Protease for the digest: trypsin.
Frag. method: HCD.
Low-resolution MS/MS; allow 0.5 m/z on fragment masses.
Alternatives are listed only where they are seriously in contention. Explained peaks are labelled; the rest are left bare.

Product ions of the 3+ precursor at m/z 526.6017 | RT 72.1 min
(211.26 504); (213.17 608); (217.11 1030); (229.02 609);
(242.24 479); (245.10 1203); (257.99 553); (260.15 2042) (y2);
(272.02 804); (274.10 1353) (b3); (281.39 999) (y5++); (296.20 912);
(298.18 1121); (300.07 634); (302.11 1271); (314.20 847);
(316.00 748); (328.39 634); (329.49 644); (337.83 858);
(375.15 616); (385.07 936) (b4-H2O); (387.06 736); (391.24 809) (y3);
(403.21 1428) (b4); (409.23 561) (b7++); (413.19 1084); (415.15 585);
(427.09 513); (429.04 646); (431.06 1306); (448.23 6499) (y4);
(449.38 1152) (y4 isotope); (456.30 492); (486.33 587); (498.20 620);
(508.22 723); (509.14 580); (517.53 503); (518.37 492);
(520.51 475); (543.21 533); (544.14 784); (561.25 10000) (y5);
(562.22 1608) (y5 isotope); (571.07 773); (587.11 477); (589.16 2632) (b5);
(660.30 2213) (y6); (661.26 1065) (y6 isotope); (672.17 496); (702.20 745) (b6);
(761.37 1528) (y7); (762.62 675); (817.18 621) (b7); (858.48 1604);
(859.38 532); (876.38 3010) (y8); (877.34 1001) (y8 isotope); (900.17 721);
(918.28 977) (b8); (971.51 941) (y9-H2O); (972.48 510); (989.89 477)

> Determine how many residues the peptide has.
14 amino acid residues.

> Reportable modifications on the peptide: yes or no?
No reportable modification.

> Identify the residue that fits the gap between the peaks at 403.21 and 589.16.
gap=185.95; residue=tryptophan (W); residue mass=186.08

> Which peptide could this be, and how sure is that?
SADEWLDTVLGMLK [very strong]

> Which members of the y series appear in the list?
y2, y3, y4, y5, y6, y7 and y8.

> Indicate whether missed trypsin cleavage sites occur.
None.